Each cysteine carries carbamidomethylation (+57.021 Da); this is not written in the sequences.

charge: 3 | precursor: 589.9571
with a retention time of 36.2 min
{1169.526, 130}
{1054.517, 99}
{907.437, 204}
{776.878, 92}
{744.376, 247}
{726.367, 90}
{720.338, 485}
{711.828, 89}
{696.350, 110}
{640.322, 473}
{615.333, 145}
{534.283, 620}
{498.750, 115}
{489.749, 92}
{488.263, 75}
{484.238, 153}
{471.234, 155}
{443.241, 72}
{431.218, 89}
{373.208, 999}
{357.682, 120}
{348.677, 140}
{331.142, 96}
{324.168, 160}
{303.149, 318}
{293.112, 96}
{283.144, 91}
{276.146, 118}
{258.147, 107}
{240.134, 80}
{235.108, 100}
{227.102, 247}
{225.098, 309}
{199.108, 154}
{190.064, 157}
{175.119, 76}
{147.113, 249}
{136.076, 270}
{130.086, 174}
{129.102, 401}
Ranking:
* HSVFKDFYELEPEK (prob. 0.99)
Elemental formula: C83H118N18O25; Calculated monoisotopic mass: 1766.8516 Da; Mass error: -1.2 ppm; Bonds covered: 10 of 13; Order not shown by the fragments: H1-S2, L10-E11, P12-E13
Peak labels:
{1169.526, 130} <y9>
{1054.517, 99} <y8>
{907.437, 204} <y7>
{776.878, 92} <none>
{744.376, 247} <y6>
{726.367, 90} <y6-H2O>
{720.338, 485} <none>
{711.828, 89} <none>
{696.350, 110} <b6-H2O>
{640.322, 473} <none>
{615.333, 145} <y5>
{534.283, 620} <none>
{498.750, 115} <none>
{489.749, 92} <none>
{488.263, 75} <none>
{484.238, 153} <y4-H2O>
{471.234, 155} <b4>
{443.241, 72} <a4>
{431.218, 89} <b7^2>
{373.208, 999} <y3>
{357.682, 120} <b6^2>
{348.677, 140} <b6-H2O^2>
{331.142, 96} <none>
{324.168, 160} <b3>
{303.149, 318} <none>
{293.112, 96} <YE internal>
{283.144, 91} <none>
{276.146, 118} <none>
{258.147, 107} <y2-H2O>
{240.134, 80} <none>
{235.108, 100} <none>
{227.102, 247} <EP internal>
{225.098, 309} <b2>
{199.108, 154} <EP-CO internal>
{190.064, 157} <none>
{175.119, 76} <none>
{147.113, 249} <y1>
{136.076, 270} <imm Y>
{130.086, 174} <y1-NH3>
{129.102, 401} <y1-H2O>

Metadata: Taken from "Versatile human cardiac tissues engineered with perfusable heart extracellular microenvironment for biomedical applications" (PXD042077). Material from Sus scrofa domesticus was analysed. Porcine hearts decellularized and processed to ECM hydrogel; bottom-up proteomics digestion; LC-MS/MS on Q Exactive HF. Recorded for this sample: material: decellularized heart extracellular matrix hydrogel. The proteins were cleaved with trypsin. Mass spectrometer Q Exactive HF, fragmentation HCD.